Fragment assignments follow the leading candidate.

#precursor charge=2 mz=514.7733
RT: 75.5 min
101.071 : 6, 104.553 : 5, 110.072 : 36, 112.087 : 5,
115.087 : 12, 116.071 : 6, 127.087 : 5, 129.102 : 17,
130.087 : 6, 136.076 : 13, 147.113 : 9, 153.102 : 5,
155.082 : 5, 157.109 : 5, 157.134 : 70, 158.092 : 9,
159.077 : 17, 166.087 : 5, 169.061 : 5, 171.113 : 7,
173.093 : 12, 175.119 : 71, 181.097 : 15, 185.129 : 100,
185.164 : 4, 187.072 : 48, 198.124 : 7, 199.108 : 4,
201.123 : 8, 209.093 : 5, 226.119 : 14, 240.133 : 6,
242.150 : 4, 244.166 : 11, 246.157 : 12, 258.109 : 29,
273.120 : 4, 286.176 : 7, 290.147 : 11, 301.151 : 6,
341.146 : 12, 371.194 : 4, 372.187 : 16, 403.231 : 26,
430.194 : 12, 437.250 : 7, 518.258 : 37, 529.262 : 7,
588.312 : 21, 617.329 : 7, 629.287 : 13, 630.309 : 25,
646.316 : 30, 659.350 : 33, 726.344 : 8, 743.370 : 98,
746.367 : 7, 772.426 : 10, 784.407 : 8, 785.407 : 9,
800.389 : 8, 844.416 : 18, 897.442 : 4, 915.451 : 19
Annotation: b2 = 185.129 | y6 = 743.370 | y1 = 175.119 | a2 = 157.134 | y4 = 518.258 | y5 = 646.316 | y3 = 403.231 | y8 = 915.451 | y7 = 844.416 | y6^2 = 372.187 | int. TP-H2O = 181.097 | int. PQ = 226.119 | y5-NH3 = 629.287 | int. AT = 173.093 | int. PQD = 341.146 | y2 = 290.147 | y1-NH3 = 158.092 | y6-NH3 = 726.344 | int. PQ-CO = 198.124 | b3 = 286.176 | int. TP-CO = 171.113 | imm. Q = 101.071 | int. AT-H2O = 155.082 | imm. R-NH3 = 112.087 | y1-H2O = 157.109 | y2-NH3 = 273.120 | int. TP = 199.108 | y8-H2O = 897.442
Likeliest peptide: IATPQDIDR
Reliability: very strong, 99%
Elemental formula: C43H73N13O16 | Theoretical neutral mass: 1027.5298 Da | Source protein: 3-hydroxyacyl-CoA dehydrogenase, NAD binding domain protein (L490_4408, A0ABR4RMZ7) | Protein positions: 437-445

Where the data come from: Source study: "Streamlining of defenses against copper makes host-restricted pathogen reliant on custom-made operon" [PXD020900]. The sample originates from Bordetella bronchiseptica. The protein sample was treated with trypsin for digestion. Instrument of acquisition: Q Exactive.